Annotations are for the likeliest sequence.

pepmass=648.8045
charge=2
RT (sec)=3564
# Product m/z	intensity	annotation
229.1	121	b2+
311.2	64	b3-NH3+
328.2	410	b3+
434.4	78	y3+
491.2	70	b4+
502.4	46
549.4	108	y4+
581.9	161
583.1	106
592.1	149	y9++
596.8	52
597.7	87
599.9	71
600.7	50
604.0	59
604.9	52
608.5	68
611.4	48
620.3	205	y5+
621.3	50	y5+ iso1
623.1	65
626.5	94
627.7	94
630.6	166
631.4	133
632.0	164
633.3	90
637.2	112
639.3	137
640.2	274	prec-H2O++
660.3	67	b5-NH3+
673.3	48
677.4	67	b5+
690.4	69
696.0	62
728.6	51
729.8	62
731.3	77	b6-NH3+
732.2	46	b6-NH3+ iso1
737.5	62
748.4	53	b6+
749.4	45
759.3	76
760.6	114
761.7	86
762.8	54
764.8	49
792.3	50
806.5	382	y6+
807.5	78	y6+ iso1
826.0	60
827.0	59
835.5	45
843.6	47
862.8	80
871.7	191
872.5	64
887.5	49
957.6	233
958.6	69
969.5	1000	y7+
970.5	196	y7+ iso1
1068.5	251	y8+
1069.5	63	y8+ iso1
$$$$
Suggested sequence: NNVYWADWTK
Estimated confidence: confident, 99%
Could also be: nothing close
PTMs: none
Elemental formula: C61H81N15O17
Calculated mass: 1295.5935 Da
Intensity explained: 52%
Source protein: Sortilin-related receptor (CGI_10011205, K1QXA9)
Protein positions: 940-949
Taxon: Magallana gigas
Precursor neutral mass: 1295.594 Da
Order not shown by the fragments: W8-K10

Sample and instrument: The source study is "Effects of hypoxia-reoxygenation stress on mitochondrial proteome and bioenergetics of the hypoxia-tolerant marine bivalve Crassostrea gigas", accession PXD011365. The biological source of the sample is Magallana gigas. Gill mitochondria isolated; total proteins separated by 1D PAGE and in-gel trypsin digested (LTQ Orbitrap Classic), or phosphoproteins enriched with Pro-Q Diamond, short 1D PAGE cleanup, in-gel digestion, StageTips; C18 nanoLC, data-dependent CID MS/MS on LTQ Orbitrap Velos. Sample conditions: material: gill mitochondria. Digestion enzyme: trypsin. These are CID spectra. Low-resolution MS/MS; allow 0.5 m/z on fragment masses.